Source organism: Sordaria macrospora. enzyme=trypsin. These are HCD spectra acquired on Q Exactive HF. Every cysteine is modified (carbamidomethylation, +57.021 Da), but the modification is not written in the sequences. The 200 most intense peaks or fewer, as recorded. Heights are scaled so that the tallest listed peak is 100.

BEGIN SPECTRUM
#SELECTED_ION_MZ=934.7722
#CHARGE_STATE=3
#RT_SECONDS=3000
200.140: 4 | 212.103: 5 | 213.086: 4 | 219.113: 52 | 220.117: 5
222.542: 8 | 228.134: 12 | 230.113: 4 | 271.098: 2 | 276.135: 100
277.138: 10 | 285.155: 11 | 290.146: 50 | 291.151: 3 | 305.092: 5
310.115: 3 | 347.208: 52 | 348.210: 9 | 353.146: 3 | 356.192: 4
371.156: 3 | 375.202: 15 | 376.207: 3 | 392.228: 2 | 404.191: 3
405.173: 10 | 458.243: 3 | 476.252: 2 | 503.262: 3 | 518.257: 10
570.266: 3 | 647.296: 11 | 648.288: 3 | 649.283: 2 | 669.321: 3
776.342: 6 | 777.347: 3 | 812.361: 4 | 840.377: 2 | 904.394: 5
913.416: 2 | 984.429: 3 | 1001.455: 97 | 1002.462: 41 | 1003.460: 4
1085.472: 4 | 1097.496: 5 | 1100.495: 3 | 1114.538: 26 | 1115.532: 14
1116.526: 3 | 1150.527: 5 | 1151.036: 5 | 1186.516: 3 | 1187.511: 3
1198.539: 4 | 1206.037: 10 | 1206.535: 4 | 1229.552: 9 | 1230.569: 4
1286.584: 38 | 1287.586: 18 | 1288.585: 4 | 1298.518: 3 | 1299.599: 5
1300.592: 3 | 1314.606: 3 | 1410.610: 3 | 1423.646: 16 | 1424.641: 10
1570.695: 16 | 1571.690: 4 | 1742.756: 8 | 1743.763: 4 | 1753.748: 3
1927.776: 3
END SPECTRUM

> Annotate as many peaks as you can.
  276.14 b3
  1001.46 y8
  347.21 a4
  219.11 b2
  290.15 y2
  1002.46 y8 iso1
  1286.58 y11
  1114.54 y9
  1287.59 y11 iso1
  1423.65 y12
  375.20 b4
  1115.53 y9 iso1
  228.13 internal VQ
  647.30 y5
  285.16 internal GVQ
  518.26 y4
  1206.04 y22-NH3^2+
  1424.64 y12 iso1
  405.17 y3
  277.14 b3 iso1
  348.21 a4 iso1
  1742.76 y15
  776.34 y6
  220.12 b2 iso1
  1151.04 y21^2+ iso1
  1150.53 y21^2+
  212.10 internal QT-H2O
  904.39 y7
  1206.54 y22-NH3^2+ iso1
  1003.46 y8 iso2
  230.11 internal QT
  200.14 internal VQ-CO
  356.19 internal AGVQ
  1743.76 y15 iso1
  1288.59 y11 iso2
  503.26 b5
  291.15 y2 iso1
  777.35 y6 iso1
  310.12 internal HGD
  984.43 y8-NH3
  376.21 b4 iso1
  1314.61 b25^2+

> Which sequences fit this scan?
{"FAGVQTTGLNAGDFHGDIPQEEIDDR": "99%"}